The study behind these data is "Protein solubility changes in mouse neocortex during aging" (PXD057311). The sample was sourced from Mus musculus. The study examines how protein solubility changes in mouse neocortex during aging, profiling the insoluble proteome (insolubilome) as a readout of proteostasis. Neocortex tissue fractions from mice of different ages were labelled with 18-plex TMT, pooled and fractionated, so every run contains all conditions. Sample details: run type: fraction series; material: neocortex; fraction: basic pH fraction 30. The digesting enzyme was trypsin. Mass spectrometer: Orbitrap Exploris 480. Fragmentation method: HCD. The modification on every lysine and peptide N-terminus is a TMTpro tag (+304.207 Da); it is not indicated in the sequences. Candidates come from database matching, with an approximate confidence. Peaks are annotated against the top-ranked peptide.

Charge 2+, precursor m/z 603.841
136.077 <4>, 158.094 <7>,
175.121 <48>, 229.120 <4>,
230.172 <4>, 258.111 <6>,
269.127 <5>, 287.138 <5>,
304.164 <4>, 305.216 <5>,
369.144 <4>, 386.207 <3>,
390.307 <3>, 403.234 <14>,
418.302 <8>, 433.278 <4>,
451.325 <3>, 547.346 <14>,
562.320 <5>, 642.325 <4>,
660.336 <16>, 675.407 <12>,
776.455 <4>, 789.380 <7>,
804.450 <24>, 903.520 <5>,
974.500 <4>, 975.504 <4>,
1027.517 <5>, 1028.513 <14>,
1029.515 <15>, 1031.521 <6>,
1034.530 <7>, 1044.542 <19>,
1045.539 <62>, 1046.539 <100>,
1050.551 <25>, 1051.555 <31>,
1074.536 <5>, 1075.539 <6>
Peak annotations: y1 (175.121) | b4 (804.450) | y5 (660.336) | b2 (547.346) | y3 (403.234) | b3 (675.407) | b1 (418.302) | y6 (789.380) | y1-NH3 (158.094) | y2-NH3 (287.138) | intact tag (305.216) | b5 (903.520) | y2 (304.164) | a4 (776.455) | y5-H2O (642.325) | y3-NH3 (386.207) | a1 (390.307)
Call: LEQEVER
P(correct): 99%
Formula: C45[13C]7H88N12[15N]2O18
Monoisotopic mass: 1205.6577 Da
Share of listed intensity explained: 35%
Bonds covered: 6 of 6
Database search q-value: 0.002
Residues the ladder does not order: none